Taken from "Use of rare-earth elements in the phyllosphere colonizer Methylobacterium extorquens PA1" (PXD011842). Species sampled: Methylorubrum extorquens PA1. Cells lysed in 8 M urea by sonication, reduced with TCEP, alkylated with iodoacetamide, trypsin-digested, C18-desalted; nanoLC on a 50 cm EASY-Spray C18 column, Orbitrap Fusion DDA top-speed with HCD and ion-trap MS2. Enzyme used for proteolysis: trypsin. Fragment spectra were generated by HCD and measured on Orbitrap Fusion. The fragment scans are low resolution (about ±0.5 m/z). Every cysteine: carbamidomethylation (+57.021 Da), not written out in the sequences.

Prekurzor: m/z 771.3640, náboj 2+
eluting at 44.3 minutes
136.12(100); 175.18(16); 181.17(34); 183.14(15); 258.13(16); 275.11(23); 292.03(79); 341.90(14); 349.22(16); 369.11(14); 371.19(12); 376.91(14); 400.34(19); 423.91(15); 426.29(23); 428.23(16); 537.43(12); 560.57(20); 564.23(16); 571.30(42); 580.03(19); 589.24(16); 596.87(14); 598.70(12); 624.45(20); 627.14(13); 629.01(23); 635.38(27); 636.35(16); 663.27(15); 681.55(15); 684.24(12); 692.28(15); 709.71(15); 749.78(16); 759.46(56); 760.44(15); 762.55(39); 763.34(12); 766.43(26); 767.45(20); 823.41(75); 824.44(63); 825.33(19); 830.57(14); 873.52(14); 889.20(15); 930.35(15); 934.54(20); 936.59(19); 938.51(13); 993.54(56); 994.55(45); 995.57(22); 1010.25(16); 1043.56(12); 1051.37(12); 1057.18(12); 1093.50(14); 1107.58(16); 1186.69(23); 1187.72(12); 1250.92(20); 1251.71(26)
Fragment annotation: 175.18 = y1, 635.38 = y5, 766.43 = y6, 823.41 = y7, 936.59 = y8, 993.54 = y9, 292.03 = b2, 349.22 = b3, 275.11 = b2-NH3, 589.24 = b6-NH3, 759.46 = b8-NH3, 762.55 = precursor-H2O++, 760.44 = b8-NH3 isotope, 994.55 = y9 isotope
Call: YQGSLGIGMGQM(+15.99)QR
Posterior probability: 95%
Precursor error: +0.5 ppm; Cleavages seen: 8 of 13; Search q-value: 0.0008; Order taken from the database: Y1-Q2, S4-L5, G10-Q13